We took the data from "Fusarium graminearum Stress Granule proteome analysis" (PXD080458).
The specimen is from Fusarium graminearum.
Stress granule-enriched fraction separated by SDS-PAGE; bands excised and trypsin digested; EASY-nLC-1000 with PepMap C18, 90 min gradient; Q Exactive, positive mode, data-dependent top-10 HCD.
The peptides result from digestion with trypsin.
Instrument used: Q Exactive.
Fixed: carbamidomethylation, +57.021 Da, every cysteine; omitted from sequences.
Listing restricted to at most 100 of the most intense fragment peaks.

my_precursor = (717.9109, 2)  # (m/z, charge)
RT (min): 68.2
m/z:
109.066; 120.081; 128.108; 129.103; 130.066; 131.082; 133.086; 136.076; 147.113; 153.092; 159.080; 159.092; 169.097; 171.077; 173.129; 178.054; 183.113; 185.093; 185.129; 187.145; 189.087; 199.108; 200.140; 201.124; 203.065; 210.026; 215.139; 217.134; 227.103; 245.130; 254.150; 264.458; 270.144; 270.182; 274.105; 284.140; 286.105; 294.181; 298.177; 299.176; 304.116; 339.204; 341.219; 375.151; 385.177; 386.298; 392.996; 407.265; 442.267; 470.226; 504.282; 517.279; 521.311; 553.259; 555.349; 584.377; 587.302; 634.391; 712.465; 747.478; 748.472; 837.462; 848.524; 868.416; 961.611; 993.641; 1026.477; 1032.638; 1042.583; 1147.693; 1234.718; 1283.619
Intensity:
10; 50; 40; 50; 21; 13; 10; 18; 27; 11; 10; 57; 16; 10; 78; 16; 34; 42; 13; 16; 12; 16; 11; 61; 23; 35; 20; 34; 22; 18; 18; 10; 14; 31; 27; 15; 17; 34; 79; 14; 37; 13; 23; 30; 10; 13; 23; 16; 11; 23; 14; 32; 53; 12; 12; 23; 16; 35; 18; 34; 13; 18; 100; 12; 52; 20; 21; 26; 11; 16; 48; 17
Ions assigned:
120.081	immonium F
129.103	y(1)-H2O
147.113	y(1)
173.129	a(2)
183.113	b(2)-H2O
201.124	b(2)
270.144	b(3)-H2O
274.105	internal-SDA
286.105	internal-TSD-H2O
294.181	y(2)
304.116	internal-TSD
341.219	internal-LIN
375.151	internal-TSDA
385.177	b(4)-H2O
407.265	y(3)
442.267	internal-TLIN
504.282	y(4)-NH3
521.311	y(4)
587.302	b(6)
634.391	y(5)
747.478	y(6)
848.524	y(7)
961.611	y(8)
1032.638	y(9)
1147.693	y(10)
1234.718	y(11)
Candidate: VTSDALTLINLFK [secure, 99%]
Mass error: -4.0 ppm
Matched intensity: 49%
Bonds covered: 11 of 12
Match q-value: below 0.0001
Neutral mass: 1433.807 Da